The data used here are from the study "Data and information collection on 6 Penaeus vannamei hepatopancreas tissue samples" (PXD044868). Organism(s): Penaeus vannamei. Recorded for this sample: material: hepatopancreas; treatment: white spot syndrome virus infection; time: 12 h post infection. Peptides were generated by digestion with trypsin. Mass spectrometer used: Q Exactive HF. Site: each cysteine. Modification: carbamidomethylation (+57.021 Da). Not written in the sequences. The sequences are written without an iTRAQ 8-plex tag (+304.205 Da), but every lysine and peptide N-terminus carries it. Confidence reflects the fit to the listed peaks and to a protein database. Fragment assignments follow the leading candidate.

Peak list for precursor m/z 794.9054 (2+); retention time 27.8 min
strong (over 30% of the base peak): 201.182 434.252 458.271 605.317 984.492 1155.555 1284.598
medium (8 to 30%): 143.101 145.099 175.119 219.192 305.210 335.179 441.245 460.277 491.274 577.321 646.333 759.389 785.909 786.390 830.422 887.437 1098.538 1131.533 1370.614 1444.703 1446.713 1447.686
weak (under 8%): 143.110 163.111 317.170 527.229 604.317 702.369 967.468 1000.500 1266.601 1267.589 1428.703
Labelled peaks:
- 175.12: y1 +R
- 458.27: y4 +P[+15.9949]GL
- 646.33: y6 +GM
- 830.42: y8 +PS
- 887.44: y9 +G
- 984.49: y10 +P
- 1098.54: y11 +N
- 1155.56: y12 +G
- 434.25: b1 +E
- 491.27: b2 +G
- 605.32: b3 +N
- 702.37: b4 +P
- 759.39: b5 +G
- 1000.50: b8 +PSG
- 1131.53: b9 +M
- 441.25: y4-NH3
- 967.47: y10-NH3
- 1284.60: b11-NH3
- 577.32: a3
- 785.91: p-H2O²⁺
- 786.39: p-NH3²⁺
- 527.23: int. PGPSGM
- 305.21: tag ion
Peptide matches:
  EGNPGPSGMP[+15.9949]GLR (fairly confident, 95%)
Modifications: oxidation on P10
Calculated mass: 1587.7982 Da
Intensity explained: 73%
Measured neutral mass: 1587.796 Da
Order taken from the database: P6-S7, P10-L12